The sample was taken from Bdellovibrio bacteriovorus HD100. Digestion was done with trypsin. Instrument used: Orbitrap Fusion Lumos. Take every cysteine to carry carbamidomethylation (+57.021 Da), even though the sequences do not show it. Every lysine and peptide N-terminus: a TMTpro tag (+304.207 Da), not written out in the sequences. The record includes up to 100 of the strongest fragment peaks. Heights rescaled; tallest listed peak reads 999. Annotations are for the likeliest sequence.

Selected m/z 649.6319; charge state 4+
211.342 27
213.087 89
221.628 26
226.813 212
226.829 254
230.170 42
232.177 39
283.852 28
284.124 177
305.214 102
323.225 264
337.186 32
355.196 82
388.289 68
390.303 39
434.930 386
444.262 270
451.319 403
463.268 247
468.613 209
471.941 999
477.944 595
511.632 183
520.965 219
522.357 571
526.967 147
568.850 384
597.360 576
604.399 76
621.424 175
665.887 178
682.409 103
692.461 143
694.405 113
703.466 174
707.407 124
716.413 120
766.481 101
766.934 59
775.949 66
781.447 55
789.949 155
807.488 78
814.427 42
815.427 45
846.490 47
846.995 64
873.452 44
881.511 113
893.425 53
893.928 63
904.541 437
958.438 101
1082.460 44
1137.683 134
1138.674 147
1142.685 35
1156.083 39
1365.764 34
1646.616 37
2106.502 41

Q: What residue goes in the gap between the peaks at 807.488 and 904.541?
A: Between the peaks lies a gap of 97.053, matching proline (P), for which the residue mass is 97.053.

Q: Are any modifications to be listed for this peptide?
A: Negative.

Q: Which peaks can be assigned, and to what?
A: y1 at 451.319, y2 at 522.357, y3 at 621.424, y4 at 692.461, y5 at 807.488, y6 at 904.541, b5(2+) at 568.850, b6(2+) at 597.360, b7(2+) at 665.887, b7(3+) at 444.262, b8(2+) at 716.413, b8(3+) at 477.944, b9(2+) at 789.949, b9(3+) at 526.967, b10(2+) at 846.490, y3-NH3 at 604.399, internal-PD at 213.087, internal-PDA at 284.124, tag ion at 305.214, b10(2+) isotope at 846.995

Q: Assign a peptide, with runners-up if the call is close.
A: GNKLDGHTFIPDAVAK
Probability correct: 99%

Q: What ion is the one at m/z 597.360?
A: The peak at m/z 597.360 is assigned to b6(2+), which represents the first 6 residues (GNKLDG), charge 2+.

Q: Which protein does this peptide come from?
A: UDP-N-acetylmuramoyl-L-alanyl-D-glutamate--2,6-diaminopimelate ligase (murE, Q6MIF4), residues 44 to 59.